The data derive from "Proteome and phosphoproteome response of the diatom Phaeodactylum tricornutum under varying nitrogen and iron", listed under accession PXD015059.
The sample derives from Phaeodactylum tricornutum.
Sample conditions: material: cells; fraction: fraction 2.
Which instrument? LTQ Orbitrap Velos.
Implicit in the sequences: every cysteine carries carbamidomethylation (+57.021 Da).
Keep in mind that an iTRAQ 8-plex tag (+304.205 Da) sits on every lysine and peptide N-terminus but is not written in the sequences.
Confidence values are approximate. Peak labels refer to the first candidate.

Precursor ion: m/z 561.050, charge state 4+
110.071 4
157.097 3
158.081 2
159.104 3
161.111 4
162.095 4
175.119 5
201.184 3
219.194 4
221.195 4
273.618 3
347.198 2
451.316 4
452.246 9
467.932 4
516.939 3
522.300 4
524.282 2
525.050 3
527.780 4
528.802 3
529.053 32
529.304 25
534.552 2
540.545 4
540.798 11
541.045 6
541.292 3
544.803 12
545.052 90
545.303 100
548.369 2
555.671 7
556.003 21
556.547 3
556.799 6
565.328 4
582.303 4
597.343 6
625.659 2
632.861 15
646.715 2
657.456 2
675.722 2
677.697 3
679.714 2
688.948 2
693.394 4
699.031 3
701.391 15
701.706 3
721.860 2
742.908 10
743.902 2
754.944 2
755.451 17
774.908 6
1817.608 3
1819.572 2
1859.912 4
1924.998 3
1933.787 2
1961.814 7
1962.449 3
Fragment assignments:
m/z 110.07: Imm-H
m/z 451.32: y(1)
m/z 452.25: b(1)
m/z 467.93: y(9)+++
m/z 545.05: p-CH4SO++++
m/z 545.30: p-CH4SO++++ isotope
m/z 556.55: p-H2O++++
m/z 556.80: p-NH3++++
m/z 565.33: b(2)
m/z 597.34: y(7)++
m/z 632.86: y(8)++
m/z 693.39: b(3)
m/z 701.39: y(9)++
Best match: M[Oxidation]LQM[Oxidation]HANERTEIK
Match probability: 99%
Next best: none
Chemical formula: C80[13C]14H161N27[15N]2O29S2
Calculated monoisotopic mass: 2240.1867 Da
Bond coverage: 7 of 12